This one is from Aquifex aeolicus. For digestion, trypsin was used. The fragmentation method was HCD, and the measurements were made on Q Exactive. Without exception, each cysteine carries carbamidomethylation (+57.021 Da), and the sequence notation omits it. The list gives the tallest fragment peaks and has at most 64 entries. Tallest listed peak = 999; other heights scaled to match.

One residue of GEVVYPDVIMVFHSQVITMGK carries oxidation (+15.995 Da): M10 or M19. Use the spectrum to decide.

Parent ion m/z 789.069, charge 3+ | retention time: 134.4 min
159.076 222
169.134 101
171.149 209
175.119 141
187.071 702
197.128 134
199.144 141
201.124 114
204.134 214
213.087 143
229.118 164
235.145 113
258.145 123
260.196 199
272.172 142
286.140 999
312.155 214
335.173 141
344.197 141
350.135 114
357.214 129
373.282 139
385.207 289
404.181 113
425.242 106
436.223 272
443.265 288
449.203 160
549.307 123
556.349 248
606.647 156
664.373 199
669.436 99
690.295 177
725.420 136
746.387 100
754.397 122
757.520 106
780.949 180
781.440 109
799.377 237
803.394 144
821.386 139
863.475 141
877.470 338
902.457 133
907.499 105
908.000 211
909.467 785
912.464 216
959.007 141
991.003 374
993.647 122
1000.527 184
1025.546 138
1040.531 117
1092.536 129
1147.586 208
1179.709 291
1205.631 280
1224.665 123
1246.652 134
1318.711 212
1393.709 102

What is seen for y4 at 436.223, y9 at 1000.527 and y10 at 1147.586 fits M10 and does not fit M19. Localized to M10: GEVVYPDVIM(+15.99)VFHSQVITMGK.

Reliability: secure, 99%
Explained peaks:
a2	159.076
internal VV-CO	171.149
b2	187.071
internal VV	199.144
internal EV-CO	201.124
y2	204.134
internal PD	213.087
internal EV	229.118
a3	258.145
b3	286.140
internal PDV	312.155
y3	335.173
a4	357.214
b4	385.207
internal PDVI	425.242
y4	436.223
y5	549.307
y8	863.475
y16-CH4SO^2	877.470
y16^2	909.467
y17-CH4SO^2	959.007
y17^2	991.003
y9	1000.527
y18^2	1040.531
y10	1147.586
y11	1246.652
y12	1393.709